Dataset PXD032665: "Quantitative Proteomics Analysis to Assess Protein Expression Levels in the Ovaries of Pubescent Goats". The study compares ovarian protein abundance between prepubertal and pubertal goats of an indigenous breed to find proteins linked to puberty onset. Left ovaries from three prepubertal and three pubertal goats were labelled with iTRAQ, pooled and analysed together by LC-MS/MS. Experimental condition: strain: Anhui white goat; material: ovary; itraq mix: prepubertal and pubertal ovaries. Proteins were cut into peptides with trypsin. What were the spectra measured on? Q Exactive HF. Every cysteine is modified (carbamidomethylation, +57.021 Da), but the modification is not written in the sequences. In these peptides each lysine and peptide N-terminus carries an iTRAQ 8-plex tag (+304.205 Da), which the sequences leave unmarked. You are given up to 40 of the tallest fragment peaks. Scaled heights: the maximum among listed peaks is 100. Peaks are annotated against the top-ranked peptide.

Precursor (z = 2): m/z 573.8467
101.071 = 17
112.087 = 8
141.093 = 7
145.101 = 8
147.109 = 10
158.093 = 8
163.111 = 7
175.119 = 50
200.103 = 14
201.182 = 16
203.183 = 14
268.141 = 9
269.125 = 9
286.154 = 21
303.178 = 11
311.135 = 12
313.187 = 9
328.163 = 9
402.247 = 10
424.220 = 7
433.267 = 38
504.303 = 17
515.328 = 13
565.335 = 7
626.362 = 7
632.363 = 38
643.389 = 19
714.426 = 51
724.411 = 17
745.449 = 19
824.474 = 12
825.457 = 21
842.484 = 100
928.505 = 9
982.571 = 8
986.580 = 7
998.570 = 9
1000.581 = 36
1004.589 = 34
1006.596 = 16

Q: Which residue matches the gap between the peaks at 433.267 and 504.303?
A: Delta = 71.036; match: alanine (A) (residue mass 71.037).

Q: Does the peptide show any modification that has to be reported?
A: Nope.

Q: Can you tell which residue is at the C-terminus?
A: Arginine, R.

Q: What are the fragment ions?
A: 175.119 (y1), 303.178 (y2), 402.247 (y3), 515.328 (y4), 643.389 (y5), 714.426 (y6), 433.267 (b1), 504.303 (b2), 632.363 (b3), 745.449 (b4), 158.093 (y1-NH3), 286.154 (y2-NH3), 626.362 (y5-NH3), 565.335 (precursor-NH3²⁺), 200.103 (internal AQ), 313.187 (internal AQL), 101.071 (Imm-Q), 112.087 (Imm-R-NH3)

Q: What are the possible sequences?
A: QAQLVQR
Reliability: 99%

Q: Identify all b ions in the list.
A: b1, b2, b3 and b4.

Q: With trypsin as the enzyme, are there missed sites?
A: No site was missed.

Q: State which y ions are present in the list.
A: y1, y2, y3, y4, y5 and y6.